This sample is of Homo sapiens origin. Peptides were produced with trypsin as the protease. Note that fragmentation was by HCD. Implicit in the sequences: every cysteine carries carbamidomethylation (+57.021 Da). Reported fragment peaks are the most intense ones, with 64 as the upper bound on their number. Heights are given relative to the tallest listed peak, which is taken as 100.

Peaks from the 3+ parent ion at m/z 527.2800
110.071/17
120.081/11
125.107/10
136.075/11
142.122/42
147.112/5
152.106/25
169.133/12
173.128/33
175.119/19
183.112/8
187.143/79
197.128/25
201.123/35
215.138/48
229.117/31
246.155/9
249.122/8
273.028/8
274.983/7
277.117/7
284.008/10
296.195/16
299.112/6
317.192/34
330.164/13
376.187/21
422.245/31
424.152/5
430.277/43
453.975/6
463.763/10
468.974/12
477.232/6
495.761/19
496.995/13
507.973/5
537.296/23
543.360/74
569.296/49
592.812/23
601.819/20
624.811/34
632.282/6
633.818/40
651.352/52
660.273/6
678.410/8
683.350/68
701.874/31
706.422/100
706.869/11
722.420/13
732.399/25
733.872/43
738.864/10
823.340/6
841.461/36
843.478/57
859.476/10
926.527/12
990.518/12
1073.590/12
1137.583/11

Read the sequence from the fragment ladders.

The precursor appears at m/z 527.2800 with charge 3+; its neutral mass is 1578.818 Da.

In the y series, reading runs from the C-terminus and begins at water plus a proton (19.018):
y1 175.119: +156.101 = R
y2 246.155: +71.036 = A
y3 317.192: +71.037 = A
y4 430.277: +113.085 = L/I
y5 543.360: +113.083 = L/I
y6 706.422: +163.062 = Y
y7 843.478: +137.056 = H
y8 990.518: +147.040 = M(+15.99)
y9 1137.583: +147.065 = F
From the last y ion to the whole peptide (MH+): 442.24 = a stretch that the mass alone does not identify

Result: <gap 442.24>FM[Oxidation]HYLLAAR, incomplete where a mass is shown. Read L as L or I.

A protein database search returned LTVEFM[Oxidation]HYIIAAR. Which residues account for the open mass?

- LTVE: calculated 442.243, observed 442.24
Whole peptide: calculated 1578.823 Da, measured 1578.818.

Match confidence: 99%
Interpreted peaks: 110.071 is immonium H | 120.081 is immonium F | 136.075 is immonium Y | 173.128 is int. TV-CO | 175.119 is y1 | 183.112 is int. TV-H2O | 187.143 is a2 | 197.128 is b2-H2O | 201.123 is int. TV | 215.138 is b2 | 229.117 is int. VE | 246.155 is y2 | 249.122 is int. EF-CO | 277.117 is int. EF | 296.195 is b3-H2O | 317.192 is y3 | 330.164 is int. TVE | 376.187 is int. VEF | 422.245 is y7(2+) | 424.152 is int. EFM[Oxidation] | 430.277 is y4 | 463.763 is y8-CH4SO(2+) | 477.232 is int. TVEF | 495.761 is y8(2+) | 537.296 is y9-CH4SO(2+) | 543.360 is y5 | 569.296 is y9(2+) | 601.819 is y10-CH4SO(2+) | 624.811 is y10-H2O(2+) | 633.818 is y10(2+) | 651.352 is y11-CH4SO(2+) | 683.350 is y11(2+) | 701.874 is y12-CH4SO(2+) | 706.422 is y6 | 733.872 is y12(2+) | 843.478 is y7 | 990.518 is y8 | 1073.590 is y9-CH4SO | 1137.583 is y9